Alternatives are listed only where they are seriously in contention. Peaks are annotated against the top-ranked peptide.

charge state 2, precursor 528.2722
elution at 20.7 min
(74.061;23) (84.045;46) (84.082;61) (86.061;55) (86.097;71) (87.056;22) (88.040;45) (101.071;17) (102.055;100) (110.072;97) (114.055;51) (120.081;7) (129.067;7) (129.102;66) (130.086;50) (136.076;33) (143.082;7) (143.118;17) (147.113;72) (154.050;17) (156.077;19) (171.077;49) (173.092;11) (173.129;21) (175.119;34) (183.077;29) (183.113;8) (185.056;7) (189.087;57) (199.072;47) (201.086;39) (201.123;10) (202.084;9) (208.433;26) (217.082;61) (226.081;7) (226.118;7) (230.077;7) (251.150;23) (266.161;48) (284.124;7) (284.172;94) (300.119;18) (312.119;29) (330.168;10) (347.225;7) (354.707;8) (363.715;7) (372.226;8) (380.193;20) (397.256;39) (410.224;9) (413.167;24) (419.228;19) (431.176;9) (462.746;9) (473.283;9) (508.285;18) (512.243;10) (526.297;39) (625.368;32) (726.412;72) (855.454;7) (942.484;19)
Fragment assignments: 147.113 y1 +K | 284.172 y2 +H | 397.256 y3 +L | 526.297 y4 +E | 625.368 y5 +V | 726.412 y6 +T | 363.715 y6++ | 855.454 y7 +E | 942.484 y8 +S | 114.055 b1 +(ac)-A | 201.086 b2 +S | 431.176 b4 +ET | 129.102 y1-H2O | 130.086 y1-NH3 | 266.161 y2-H2O | 508.285 y4-H2O | 354.707 y6-H2O++ | 419.228 y7-H2O++ | 462.746 y8-H2O++ | 183.077 b2-H2O | 312.119 b3-H2O | 413.167 b4-H2O | 512.243 b5-H2O | 86.061 a1 | 173.092 a2 | 173.129 int. TV-CO | 183.113 int. TV-H2O | 189.087 int. SE-CO | 199.072 int. SE-H2O | 201.123 int. TV | 217.082 int. SE | 251.150 int. LH | 330.168 int. ETV | 380.193 int. ELH | 74.061 immonium T | 84.045 immonium E-H2O | 84.082 immonium K-NH3 | 86.097 immonium L/I | 102.055 immonium E | 110.072 immonium H
Interpretation: (ac)-ASETVELHK [0.99]
Theoretical neutral mass: 1054.5295 Da; Precursor error: +0.3 ppm; Backbone bonds with an ion: 8 of 8; Organism: Felis catus

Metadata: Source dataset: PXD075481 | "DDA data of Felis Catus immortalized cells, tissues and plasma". Source species: Felis catus. Sample details: material: brain tissue; health: healthy. Proteolysis was carried out with trypsin. Peptides were fragmented with HCD and the spectra were recorded on Q Exactive HF.